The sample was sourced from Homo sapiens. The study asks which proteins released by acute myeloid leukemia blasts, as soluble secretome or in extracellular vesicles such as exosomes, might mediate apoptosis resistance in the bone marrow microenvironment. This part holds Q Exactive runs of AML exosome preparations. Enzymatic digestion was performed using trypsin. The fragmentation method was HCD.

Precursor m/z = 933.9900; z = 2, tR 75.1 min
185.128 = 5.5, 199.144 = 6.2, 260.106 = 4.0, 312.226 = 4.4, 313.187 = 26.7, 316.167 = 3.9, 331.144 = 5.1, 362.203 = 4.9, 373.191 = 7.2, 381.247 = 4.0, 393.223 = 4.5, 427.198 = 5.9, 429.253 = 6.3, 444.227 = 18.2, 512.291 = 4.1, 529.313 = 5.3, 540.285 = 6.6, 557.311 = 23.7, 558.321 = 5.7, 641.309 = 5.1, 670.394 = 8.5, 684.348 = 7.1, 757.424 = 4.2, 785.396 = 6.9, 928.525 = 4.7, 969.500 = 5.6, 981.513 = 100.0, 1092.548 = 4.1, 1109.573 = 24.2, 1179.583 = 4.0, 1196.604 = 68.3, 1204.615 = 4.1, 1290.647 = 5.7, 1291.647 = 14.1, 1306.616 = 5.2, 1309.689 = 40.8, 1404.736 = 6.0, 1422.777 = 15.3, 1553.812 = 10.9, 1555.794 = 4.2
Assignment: ALQMLLSQPVTYQAFR picked at isotope +1 (90%)
Mods: none
Molecular formula: C85H136N22O23S
Monoisotopic mass: 1864.9869 Da
Protein: Bcl-2-like protein 13 (BCL2L13, Q9BXK5)
Organism: Homo sapiens
Observed mass: 1865.965 Da (M+1 peak)
Order not fixed by the main ion series: A1-L2, P9-V10, Y12-Q13, A14-R16
Fragment assignments:
185.128 = 5.5 = b2, 199.144 = 6.2 = none, 260.106 = 4.0 = QM internal, 312.226 = 4.4 = none, 313.187 = 26.7 = b3, 316.167 = 3.9 = none, 331.144 = 5.1 = none, 362.203 = 4.9 = none, 373.191 = 7.2 = LQM internal, 381.247 = 4.0 = none, 393.223 = 4.5 = y3, 427.198 = 5.9 = b4-NH3, 429.253 = 6.3 = none, 444.227 = 18.2 = b4, 512.291 = 4.1 = none, 529.313 = 5.3 = a5, 540.285 = 6.6 = b5-NH3, 557.311 = 23.7 = b5, 558.321 = 5.7 = none, 641.309 = 5.1 = none, 670.394 = 8.5 = b6, 684.348 = 7.1 = y5, 757.424 = 4.2 = b7, 785.396 = 6.9 = y6, 928.525 = 4.7 = none, 969.500 = 5.6 = none, 981.513 = 100.0 = y8, 1092.548 = 4.1 = y9-NH3, 1109.573 = 24.2 = y9, 1179.583 = 4.0 = y10-NH3, 1196.604 = 68.3 = y10, 1204.615 = 4.1 = none, 1290.647 = 5.7 = none, 1291.647 = 14.1 = none, 1306.616 = 5.2 = none, 1309.689 = 40.8 = y11, 1404.736 = 6.0 = none, 1422.777 = 15.3 = y12, 1553.812 = 10.9 = y13, 1555.794 = 4.2 = none